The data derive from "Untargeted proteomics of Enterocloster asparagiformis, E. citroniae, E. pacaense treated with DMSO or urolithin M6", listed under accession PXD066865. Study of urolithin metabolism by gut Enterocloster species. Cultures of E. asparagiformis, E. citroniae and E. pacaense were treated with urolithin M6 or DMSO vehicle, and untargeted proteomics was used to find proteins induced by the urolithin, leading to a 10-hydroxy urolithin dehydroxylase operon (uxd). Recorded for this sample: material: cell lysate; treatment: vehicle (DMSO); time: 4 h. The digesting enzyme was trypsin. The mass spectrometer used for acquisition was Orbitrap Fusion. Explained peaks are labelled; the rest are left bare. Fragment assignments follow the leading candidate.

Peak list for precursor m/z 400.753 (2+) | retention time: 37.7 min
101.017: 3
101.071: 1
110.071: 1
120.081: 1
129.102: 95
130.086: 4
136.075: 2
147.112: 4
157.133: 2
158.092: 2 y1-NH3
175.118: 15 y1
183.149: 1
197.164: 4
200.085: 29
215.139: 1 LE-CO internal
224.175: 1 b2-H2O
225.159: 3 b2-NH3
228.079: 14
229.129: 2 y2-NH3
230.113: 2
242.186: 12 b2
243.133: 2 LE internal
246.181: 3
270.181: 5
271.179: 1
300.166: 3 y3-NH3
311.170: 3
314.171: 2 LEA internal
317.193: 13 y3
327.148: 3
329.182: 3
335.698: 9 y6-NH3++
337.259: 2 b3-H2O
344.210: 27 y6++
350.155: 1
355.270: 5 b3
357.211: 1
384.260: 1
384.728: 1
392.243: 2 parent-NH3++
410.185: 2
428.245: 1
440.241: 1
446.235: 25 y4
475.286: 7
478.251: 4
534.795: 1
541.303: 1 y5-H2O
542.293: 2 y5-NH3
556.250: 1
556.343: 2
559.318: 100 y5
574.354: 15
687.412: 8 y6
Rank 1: LKLEAAR [0.99]
Molecular formula: C35H65N11O10; Bond coverage: 5 of 6; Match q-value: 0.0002